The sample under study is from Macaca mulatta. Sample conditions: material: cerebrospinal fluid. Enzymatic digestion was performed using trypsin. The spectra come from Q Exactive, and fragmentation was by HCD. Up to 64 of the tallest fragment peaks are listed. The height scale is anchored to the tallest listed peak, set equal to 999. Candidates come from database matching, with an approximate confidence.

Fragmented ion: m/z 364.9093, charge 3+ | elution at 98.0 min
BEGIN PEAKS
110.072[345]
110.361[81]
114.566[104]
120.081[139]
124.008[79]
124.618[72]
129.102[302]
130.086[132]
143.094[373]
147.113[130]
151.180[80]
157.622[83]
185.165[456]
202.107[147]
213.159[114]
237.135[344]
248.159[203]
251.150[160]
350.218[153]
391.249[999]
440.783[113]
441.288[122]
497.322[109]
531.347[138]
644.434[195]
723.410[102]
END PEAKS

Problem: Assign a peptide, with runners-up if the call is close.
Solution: {"VLVHLGLLTK": "confident"}

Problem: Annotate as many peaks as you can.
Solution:
y7²⁺: 391.249
a2: 185.165
imm H: 110.072
int. VH: 237.135
y1-H2O: 129.102
y2: 248.159
y6: 644.434
int. HL: 251.150
int. LVH: 350.218
y5: 531.347
y1-NH3: 130.086
y1: 147.113
y8²⁺ 13C: 441.288
b2: 213.159
y8²⁺: 440.783
y9²⁺: 497.322